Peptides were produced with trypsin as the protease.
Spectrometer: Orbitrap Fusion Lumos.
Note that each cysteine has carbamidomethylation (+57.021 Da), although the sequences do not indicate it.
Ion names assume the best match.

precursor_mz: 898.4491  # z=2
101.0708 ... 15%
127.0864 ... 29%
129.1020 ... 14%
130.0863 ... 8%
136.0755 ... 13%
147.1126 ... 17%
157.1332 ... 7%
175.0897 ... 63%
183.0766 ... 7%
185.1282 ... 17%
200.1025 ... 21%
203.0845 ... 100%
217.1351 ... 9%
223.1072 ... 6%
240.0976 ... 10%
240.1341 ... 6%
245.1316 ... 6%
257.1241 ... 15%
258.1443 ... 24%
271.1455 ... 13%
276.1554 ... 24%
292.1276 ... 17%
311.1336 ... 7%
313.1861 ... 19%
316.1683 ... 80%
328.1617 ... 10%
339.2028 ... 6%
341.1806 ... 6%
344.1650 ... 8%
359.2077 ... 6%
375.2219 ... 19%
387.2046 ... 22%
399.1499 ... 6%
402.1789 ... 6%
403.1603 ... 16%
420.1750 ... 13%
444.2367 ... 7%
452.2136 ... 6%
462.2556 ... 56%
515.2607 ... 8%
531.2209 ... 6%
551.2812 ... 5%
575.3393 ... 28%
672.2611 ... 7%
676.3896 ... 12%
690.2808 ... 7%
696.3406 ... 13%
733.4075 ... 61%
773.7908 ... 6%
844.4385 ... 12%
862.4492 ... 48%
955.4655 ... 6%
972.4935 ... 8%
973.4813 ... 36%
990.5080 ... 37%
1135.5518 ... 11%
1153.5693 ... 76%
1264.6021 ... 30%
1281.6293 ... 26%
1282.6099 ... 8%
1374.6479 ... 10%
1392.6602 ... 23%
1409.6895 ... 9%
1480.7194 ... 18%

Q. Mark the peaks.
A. y1 at 147.11; y2 at 276.16; y3 at 375.22; y4 at 462.26; y5 at 575.34; y6 at 676.39; y7 at 733.41; y8 at 862.45; y9 at 990.51; y10 at 1153.57; y11 at 1281.63; y12 at 1409.69; y13 at 1480.72; b2 at 203.08; b3 at 316.17; b4 at 387.20; b5 at 515.26; y1-H2O at 129.10; y1-NH3 at 130.09; y2-H2O at 258.14; y8-H2O at 844.44; y9-H2O at 972.49; y9-NH3 at 973.48; y10-H2O at 1135.55; y11-NH3 at 1264.60; y12-NH3 at 1392.66; y12-H2O^2+ at 696.34; a2 at 175.09; a4 at 359.21; LA-CO internal at 157.13; LA internal at 185.13; AQ internal at 200.10; ML-CO internal at 217.14; ML internal at 245.13; QQ internal at 257.12; QY internal at 292.13; LAQ internal at 313.19; AQQ internal at 328.16; Imm-Q at 101.07; Imm-Y at 136.08

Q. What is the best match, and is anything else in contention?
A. AMLAQQYQEGTLSVEK, probability 0.99